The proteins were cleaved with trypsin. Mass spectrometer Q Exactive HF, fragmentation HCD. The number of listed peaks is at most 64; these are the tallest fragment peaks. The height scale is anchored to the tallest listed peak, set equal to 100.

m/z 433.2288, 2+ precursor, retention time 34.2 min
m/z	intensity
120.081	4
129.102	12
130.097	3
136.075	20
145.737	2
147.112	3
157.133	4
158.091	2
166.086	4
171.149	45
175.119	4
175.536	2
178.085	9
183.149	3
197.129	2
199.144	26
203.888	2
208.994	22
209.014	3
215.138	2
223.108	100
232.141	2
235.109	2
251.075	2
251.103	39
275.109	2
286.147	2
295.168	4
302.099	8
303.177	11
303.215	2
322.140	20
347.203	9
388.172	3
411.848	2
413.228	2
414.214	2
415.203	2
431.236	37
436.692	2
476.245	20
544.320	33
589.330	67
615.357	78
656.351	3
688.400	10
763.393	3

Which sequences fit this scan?
SYAIQAGR
Match confidence: 0.99
Not ruled out: none

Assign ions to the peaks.
immonium Y (136.075), y1-NH3 (158.091), y1 (175.119), a2 (223.108), y2 (232.141), int YA (235.109), b2 (251.103), y3 (303.177), b3 (322.140), y4-H2O (413.228), y4-NH3 (414.214), y4 (431.236), y5 (544.320), y6 (615.357)

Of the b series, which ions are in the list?
b2 and b3.

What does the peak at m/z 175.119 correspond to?
mz=175.119; ion=y1; description=the last residue (R), charge 1+